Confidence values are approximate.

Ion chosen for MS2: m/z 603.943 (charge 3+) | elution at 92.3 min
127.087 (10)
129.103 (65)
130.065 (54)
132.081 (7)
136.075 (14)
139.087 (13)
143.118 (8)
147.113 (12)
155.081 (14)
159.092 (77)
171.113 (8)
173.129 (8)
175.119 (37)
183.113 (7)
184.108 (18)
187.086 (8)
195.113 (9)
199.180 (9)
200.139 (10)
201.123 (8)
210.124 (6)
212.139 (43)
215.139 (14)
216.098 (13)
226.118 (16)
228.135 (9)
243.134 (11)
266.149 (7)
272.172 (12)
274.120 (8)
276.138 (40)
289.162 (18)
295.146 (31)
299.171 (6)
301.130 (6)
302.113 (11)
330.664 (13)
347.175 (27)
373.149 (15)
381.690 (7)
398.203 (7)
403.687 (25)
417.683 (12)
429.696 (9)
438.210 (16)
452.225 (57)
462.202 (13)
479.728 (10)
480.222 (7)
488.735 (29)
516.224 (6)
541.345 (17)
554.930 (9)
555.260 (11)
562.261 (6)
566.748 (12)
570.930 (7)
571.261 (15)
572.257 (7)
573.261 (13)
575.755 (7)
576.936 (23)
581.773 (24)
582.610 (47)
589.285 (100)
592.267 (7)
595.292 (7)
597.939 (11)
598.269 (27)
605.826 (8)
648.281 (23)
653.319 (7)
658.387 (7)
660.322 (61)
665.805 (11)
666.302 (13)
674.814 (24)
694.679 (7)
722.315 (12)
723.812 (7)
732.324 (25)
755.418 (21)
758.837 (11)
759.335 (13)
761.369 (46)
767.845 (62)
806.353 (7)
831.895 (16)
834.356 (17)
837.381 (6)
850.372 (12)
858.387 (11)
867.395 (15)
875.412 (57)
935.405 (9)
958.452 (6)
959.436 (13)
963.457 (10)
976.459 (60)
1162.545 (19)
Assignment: M[Oxidation]KADWWTNTAHYNR, confident
Bond coverage: 13 of 13
Protein: Pre-mRNA-processing-splicing factor 8 (Prp8, A1Z8U0)
Residues: 805-818
Organism: Drosophila melanogaster
Fragment assignments:
immonium Y: 136.075
immonium W: 159.092
y1: 175.119
int. KA: 200.139
b2-CH4SO: 212.139
int. TN: 216.098
int. DW-CO: 274.120
b2: 276.138
y2: 289.162
y4++: 295.146
int. HY: 301.130
int. DW: 302.113
y5++: 330.664
b3: 347.175
int. ADW: 373.149
b4-CH4SO: 398.203
b6++: 417.683
y7-NH3++: 429.696
y7++: 438.210
y3: 452.225
b4: 462.202
y8-H2O++: 479.728
y8-NH3++: 480.222
y8++: 488.735
b8-H2O++: 516.224
y13+++: 554.930
y13+++ 13C: 555.260
b9-H2O++: 566.748
y4-NH3: 572.257
y9-NH3++: 573.261
b9++: 575.755
y9++: 581.773
precursor-CH4SO+++: 582.610
y4: 589.285
precursor-H2O+++: 597.939
precursor-NH3+++: 598.269
b5: 648.281
y5: 660.322
y10-H2O++: 665.805
y10-NH3++: 666.302
y10++: 674.814
y11-NH3++: 723.812
y11++: 732.324
y12-H2O++: 758.837
y12-NH3++: 759.335
y6: 761.369
y12++: 767.845
y13++: 831.895
b6: 834.356
y7-NH3: 858.387
y7: 875.412
b7: 935.405
y8-H2O: 958.452
y8-NH3: 959.436
y8: 976.459
y9: 1162.545

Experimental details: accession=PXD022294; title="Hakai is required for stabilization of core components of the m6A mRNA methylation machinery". Sample origin: Drosophila melanogaster. The sample: strain: S2R+; material: cells; genotype: control knockdown (lacZ dsRNA). The sample was digested using trypsin. Spectra from Q Exactive Plus, fragmentation method HCD.